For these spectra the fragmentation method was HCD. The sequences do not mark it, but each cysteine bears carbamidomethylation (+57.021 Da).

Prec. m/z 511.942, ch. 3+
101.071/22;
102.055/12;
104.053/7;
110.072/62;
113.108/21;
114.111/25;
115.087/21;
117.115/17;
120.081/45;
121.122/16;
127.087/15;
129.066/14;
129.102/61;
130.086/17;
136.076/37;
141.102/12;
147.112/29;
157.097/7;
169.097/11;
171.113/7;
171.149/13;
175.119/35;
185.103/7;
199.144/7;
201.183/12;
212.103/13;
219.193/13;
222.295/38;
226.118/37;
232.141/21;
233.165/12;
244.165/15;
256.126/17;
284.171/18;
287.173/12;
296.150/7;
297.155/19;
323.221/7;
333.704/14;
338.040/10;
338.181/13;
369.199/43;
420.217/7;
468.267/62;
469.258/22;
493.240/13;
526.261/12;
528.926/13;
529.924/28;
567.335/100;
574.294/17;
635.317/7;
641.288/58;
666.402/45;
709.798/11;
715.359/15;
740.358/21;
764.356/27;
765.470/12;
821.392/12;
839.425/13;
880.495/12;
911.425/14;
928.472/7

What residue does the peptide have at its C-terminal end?
Arginine, R.

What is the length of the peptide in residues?
Residue count: 16.

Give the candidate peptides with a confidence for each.
GAPQASAADVVVVHGR (0.99)

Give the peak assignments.
101.071 = a(2) | 110.072 = imm H | 129.066 = b(2) | 175.119 = y(1) | 185.103 = y(3)++ | 226.118 = b(3) | 232.141 = y(2) | 284.171 = y(5)++ | 297.155 = internal APQ | 333.704 = y(6)++ | 369.199 = y(3) | 468.267 = y(4) | 469.258 = y(14)+++ | 526.261 = internal PQASAA | 567.335 = y(5) | 666.402 = y(6) | 765.470 = y(7) | 880.495 = y(8)